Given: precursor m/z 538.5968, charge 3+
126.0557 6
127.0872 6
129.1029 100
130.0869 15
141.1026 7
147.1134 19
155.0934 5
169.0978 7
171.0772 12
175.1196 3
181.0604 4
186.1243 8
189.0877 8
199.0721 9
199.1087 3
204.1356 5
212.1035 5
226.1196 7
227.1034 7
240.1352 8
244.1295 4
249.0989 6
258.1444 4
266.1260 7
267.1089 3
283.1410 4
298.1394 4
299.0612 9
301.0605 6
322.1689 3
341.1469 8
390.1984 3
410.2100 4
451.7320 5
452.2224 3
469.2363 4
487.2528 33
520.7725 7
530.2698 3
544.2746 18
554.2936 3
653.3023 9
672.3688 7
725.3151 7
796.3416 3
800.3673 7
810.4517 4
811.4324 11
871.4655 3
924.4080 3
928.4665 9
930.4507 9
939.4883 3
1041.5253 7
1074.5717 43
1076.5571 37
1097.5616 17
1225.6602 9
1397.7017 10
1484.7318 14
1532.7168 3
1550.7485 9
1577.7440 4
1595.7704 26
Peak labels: no ion series assigned
Top hit: unknown
Neutral mass: 1612.769 Da

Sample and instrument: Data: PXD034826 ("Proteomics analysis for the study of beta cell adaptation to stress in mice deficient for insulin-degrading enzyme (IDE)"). The sample was taken from Mus musculus. The sample: strain: NOD; material: pancreatic islets. Proteins were proteolysed with trypsin. Mass spectrometer: timsTOF. The peak lists were processed by MaxQuant, which moves fragments of known charge to their 1+ m/z.